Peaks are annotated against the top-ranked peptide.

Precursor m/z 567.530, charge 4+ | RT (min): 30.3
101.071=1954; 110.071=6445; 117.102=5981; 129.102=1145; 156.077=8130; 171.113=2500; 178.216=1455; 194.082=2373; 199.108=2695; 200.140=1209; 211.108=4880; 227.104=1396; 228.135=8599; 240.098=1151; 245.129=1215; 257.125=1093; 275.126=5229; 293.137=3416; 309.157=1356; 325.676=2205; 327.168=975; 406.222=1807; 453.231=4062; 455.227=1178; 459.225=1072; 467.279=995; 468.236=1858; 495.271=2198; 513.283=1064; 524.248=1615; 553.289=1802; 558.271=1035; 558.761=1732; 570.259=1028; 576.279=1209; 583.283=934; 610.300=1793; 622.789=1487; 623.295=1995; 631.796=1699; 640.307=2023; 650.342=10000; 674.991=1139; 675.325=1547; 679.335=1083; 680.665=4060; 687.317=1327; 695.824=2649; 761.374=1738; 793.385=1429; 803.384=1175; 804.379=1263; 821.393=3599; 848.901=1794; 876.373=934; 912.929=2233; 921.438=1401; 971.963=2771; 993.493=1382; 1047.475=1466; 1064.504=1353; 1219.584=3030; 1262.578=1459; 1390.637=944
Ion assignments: 650.342 (y5) | 228.135 (b2) | 156.077 (y1) | 110.071 (imm H) | 275.126 (y2-H2O) | 211.108 (b2-NH3) | 680.665 (y17+++) | 293.137 (y2) | 1219.584 (y10) | 971.963 (y16++) | 199.108 (internal PT) | 171.113 (internal PT-CO) | 912.929 (y15-NH3++) | 325.676 (y5++) | 495.271 (internal PFIH) | 101.071 (imm Q) | 406.222 (y3) | 553.289 (y4) | 848.901 (b15-H2O++) | 610.300 (y10++) | 761.374 (y6-NH3) | 793.385 (y13++) | 921.438 (y15++) | 227.104 (internal PE) | 993.493 (y8) | 309.157 (internal QPT-H2O) | 245.129 (internal PF) | 200.140 (a2) | 455.227 (internal QPTQ) | 257.125 (internal QQ) | 327.168 (internal QPT) | 583.283 (internal PTQQQ)
What it could be:
1. VQPTQQQTHPESQQPFIHH | firm
Elemental formula: C99H147N31O31; Intensity explained: 63%; Bond coverage: 11 of 18; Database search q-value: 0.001; Protein: Bifunctional inhibitor/plant lipid transfer protein/seed storage helical domain-containing protein (LOC123396758, A0A8I6WNF0); Position in protein: 29-47; Species: Hordeum vulgare; Observed mass: 2266.091 Da

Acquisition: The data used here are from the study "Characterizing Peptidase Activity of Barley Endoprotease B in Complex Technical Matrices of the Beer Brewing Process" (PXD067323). Organisms in this study: Hordeum vulgare subsp. vulgare and Komagataella phaffii. Note that the peptides were measured with no protease digestion. Acquired on Orbitrap Fusion Lumos with HCD.